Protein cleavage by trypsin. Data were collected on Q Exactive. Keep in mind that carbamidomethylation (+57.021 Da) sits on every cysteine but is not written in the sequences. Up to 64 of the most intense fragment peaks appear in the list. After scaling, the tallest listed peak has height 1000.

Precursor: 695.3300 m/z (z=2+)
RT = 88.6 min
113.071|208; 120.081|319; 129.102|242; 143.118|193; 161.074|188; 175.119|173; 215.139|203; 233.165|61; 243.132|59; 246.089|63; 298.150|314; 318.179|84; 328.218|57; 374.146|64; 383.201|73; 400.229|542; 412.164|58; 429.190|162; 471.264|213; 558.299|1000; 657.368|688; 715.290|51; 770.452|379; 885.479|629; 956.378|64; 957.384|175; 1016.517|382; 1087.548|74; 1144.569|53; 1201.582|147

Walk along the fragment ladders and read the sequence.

Neutral precursor mass: 1388.645 Da, from m/z 695.3300 at charge 2+.

The y ions, taken from the C-terminus, build up from water plus a proton (19.018):
y1 175.119: +156.101 = R
y 400.229: +225.110 = possibly P + Q (order not shown)
y 471.264: +71.035 = A
y 558.299: +87.035 = S
y 657.368: +99.069 = V
y 770.452: +113.084 = L/I
y 885.479: +115.027 = D
y 1016.517: +131.038 = M
y 1087.548: +71.031 = A
y 1144.569: +57.021 = G
y 1201.582: +57.013 = G
What is left from the last y ion to MH+: 188.07 = possibly G + M, or S + T (order not shown)

b series | from N-terminus | start H+ (1.007):
b 246.089: +245.082 = possibly M + N (order not shown)
b 374.146: +128.057 = possibly Q, or A + G (order not shown)

These singly charged ions give only part of the sequence: [gap 188.07]GGAMDLVSA[gap 225.110]R. Read L as L or I.

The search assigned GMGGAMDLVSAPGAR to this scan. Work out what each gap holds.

188.07 Da is GM, whose residues add up to 188.062.
225.110 Da is PGA, whose residues add up to 225.111.
The whole peptide comes to 1388.654 Da, against 1388.645 measured.

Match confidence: very likely
Peak labels: y1 (175.119); y4 (400.229); y5 (471.264); y6 (558.299); y7 (657.368); y8 (770.452); y9 (885.479); y10 (1016.517); y11 (1087.548); y12 (1144.569); y13 (1201.582); b3 (246.089); b5 (374.146); y4-NH3 (383.201); b8-H2O (715.290); a2 (161.074)